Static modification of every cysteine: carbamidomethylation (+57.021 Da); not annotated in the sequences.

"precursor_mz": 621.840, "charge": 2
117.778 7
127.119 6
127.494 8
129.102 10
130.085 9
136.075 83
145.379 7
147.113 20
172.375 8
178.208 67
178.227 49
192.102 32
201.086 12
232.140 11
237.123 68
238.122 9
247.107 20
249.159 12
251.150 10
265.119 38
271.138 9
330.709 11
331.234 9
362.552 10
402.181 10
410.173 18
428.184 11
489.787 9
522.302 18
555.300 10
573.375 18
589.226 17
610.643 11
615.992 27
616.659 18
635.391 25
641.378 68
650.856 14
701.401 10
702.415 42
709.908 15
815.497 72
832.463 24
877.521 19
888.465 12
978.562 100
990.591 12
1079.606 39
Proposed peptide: YTYLEK(gg)AIK
ID confidence: 0.99
Lower-ranked matches: nothing close
Theoretical neutral mass: 1241.6656 Da | Source protein: Ubiquitin carboxyl-terminal hydrolase 7 (USP7, Q93009) | Taxon: Homo sapiens | Observed mass: 1241.665 Da
Peak assignments: y7 = 978.562, Imm-Y = 136.075, y6 = 815.497, a2 = 237.123, y5 = 702.415, y8 = 1079.606, b2 = 265.119, y1 = 147.113, b2-H2O = 247.107, b3-H2O = 410.173, y4 = 573.375, b3 = 428.184, y1-H2O = 129.102, y7^2+ = 489.787, y3 = 331.234, y1-NH3 = 130.085

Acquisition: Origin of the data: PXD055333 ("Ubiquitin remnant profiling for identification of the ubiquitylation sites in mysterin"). Species: Homo sapiens. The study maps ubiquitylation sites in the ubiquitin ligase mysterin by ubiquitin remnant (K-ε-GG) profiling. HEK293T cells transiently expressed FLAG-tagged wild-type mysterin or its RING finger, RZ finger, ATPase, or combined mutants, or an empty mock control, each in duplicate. Recorded for this sample: strain: HEK293T; material: cells; genotype: mysterin RING finger mutant (H4014N) overexpression; extract: K-ε-GG ubiquitin remnant peptide enrichment. The protein sample was treated with trypsin for digestion. Measured on Orbitrap Fusion Lumos (HCD).